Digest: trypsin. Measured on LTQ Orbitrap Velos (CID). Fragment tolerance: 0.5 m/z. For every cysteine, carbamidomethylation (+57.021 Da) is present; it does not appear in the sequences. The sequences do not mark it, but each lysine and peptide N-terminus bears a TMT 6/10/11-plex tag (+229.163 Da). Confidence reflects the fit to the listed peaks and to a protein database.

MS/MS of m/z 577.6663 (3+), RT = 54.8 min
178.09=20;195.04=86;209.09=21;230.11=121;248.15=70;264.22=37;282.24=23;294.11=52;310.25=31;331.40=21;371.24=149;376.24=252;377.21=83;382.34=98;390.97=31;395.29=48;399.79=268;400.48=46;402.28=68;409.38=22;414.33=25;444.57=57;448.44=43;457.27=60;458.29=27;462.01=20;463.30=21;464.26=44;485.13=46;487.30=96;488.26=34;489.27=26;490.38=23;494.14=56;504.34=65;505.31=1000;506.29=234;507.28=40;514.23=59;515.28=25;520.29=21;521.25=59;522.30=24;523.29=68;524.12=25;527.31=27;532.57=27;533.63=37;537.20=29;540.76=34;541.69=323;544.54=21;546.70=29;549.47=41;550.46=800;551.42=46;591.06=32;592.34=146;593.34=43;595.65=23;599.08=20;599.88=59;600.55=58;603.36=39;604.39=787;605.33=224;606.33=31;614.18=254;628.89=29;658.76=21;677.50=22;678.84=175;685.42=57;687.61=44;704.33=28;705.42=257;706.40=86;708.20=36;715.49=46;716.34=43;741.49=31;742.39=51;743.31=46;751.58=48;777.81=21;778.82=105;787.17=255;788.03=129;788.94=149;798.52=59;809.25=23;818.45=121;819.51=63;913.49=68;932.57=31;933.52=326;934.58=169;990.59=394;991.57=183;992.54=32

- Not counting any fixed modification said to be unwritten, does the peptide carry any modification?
  No.

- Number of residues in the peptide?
  The peptide has 12 residues.

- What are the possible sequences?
  * SGFALLDGHVEK - 0.99

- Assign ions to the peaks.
  y2 = 505.31, y3 = 604.39, b8 = 990.59, b7 = 933.52, y5 2+ = 399.79, b5 = 705.42, b10 2+ = 614.18, y1 = 376.24, y2 iso1 = 506.29, y3 iso1 = 605.33, b8 iso1 = 991.57, b11 2+ = 678.84, b7 iso1 = 934.58, y4 2+ = 371.24, b4 = 592.34, b6 = 818.45, b5 iso1 = 706.40, y1 iso1 = 377.21, y6 = 913.49, b6 iso1 = 819.51, y6 2+ = 457.27, y5 = 798.52, b3 = 521.25, b4 iso1 = 593.34, y4 = 741.49, b3 iso1 = 522.30

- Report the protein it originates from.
  DNA topoisomerase 1 (PECAL_1P09970, A0A8J2S6E0), residues 270 to 281.

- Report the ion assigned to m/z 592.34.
  The signal at m/z 592.34 corresponds to b4, namely the first 4 residues (SGFA), charge 1+.

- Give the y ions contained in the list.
  y1, y2, y3, y4, y5 and y6.